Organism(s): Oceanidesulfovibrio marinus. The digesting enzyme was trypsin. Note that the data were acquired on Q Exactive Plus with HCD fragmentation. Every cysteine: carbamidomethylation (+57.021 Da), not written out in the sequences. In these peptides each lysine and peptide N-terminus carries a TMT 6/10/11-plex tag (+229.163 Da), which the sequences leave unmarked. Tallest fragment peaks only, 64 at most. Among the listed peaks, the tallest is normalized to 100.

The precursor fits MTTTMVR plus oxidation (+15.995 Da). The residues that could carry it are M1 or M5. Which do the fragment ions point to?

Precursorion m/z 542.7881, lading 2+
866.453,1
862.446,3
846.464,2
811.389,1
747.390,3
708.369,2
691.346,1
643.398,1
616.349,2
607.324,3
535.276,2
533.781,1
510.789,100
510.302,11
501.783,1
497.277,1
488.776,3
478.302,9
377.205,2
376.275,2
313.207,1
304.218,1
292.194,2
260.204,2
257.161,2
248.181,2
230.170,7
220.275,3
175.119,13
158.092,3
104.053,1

It is M1, and not M5, that fits b1 at 377.205, y5 at 607.324 and y6 at 708.369. M(+15.99)TTTMVR, modified at M1.

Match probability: 99%
Assignments: {"imm. M": 104.053, "y1-NH3": 158.092, "y1": 175.119, "whole tag": 230.170, "y2-NH3": 257.161, "b1": 377.205, "parent-CH4SO 2+": 510.789, "parent-H2O 2+": 533.781, "y5": 607.324, "b4-CH4SO": 616.349, "y6-NH3": 691.346, "y6": 708.369, "b5-CH4SO": 747.390, "b5": 811.389, "b6-CH4SO": 846.464}